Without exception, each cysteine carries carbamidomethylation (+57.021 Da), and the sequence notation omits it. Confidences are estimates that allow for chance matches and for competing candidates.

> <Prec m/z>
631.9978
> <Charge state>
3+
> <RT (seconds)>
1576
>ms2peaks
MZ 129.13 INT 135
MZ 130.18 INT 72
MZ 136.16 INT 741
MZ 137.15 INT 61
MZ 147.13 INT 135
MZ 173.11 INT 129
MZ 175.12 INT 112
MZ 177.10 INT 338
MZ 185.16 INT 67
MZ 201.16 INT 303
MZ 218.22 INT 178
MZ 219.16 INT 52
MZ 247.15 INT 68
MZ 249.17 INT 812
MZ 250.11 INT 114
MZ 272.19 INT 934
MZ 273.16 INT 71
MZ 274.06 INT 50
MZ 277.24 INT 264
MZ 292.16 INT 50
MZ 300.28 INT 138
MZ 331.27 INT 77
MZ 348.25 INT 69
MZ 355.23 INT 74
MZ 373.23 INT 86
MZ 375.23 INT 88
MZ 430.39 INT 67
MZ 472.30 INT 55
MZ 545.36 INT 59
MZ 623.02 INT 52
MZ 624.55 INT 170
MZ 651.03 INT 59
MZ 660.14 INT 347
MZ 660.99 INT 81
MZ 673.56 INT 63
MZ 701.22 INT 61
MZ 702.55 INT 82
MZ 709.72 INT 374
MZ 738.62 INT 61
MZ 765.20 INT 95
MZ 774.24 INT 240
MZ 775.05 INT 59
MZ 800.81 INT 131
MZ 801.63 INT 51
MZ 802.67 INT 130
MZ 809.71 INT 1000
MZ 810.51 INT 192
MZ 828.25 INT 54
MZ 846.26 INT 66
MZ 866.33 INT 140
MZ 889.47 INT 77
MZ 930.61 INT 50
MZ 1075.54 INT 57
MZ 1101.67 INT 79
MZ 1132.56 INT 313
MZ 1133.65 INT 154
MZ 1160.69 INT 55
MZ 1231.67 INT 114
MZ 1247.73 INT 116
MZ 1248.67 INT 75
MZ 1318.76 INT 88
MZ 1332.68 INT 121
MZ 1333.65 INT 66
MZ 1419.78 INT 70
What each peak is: 129.13: y1-H2O, 136.16: Y immonium, 147.13: y1, 201.16: y2-NH3, 218.22: y2, 249.17: a2, 277.24: b2, 331.27: y3, 348.25: b3, 430.39: y4, 545.36: y5, 624.55: y11²⁺, 651.03: y12-H2O²⁺, 660.14: y12²⁺, 673.56: y6, 709.72: y13²⁺, 765.20: y14-H2O²⁺, 774.24: y14²⁺, 800.81: y15-H2O²⁺ or y15-NH3²⁺, 809.71: y15²⁺, 866.33: y16²⁺, 930.61: y8, 1075.54: b10-H2O, 1160.69: y10, 1247.73: y11, 1248.67: y11 M+1, 1318.76: y12, 1332.68: b12-NH3, 1333.65: b12-NH3 M+1
Match: YLAEVASDDEKKDVIAK
Match probability: 99%
Mods: none; Chemical formula: C83H136N20O30; Calculated mass: 1892.9731 Da; Intensity explained: 59%; Backbone bonds with an ion: 14 of 16; Protein match: 14-3-3 domain-containing protein (A0A913XGI1); Precursor neutral mass: 1892.972 Da

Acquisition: The sample under study is from Exaiptasia diaphana. Recorded for this sample: material: host tissue fraction (symbionts removed). Proteins were cut into peptides with trypsin. For these measurements the instrument was Orbitrap Fusion Lumos and fragmentation was done by HCD. Fragment tolerance: 0.5 m/z.